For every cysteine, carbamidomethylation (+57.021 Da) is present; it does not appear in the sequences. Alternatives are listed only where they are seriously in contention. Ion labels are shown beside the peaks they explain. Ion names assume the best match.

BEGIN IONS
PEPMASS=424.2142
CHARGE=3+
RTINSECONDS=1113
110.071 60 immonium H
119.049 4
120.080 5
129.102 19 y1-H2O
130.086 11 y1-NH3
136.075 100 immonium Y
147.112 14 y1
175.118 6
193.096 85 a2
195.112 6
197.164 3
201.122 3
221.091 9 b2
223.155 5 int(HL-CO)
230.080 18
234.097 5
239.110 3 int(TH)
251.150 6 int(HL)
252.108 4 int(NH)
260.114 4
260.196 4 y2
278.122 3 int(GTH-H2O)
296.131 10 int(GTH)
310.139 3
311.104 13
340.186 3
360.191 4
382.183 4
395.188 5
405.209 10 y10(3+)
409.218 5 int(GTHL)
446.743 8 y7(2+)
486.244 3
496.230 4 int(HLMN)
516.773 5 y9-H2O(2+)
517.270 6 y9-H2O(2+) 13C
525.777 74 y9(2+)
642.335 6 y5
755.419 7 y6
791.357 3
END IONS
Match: GYGTHLMNHLK - 99%
PTMs: none | Molecular formula: C56H87N17O15S | Matched intensity: 83% | Bonds covered: 7 of 10 | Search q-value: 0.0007

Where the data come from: Material from Homo sapiens was analysed. The digestion used trypsin. Spectra were acquired by HCD fragmentation; the instrument was Q Exactive.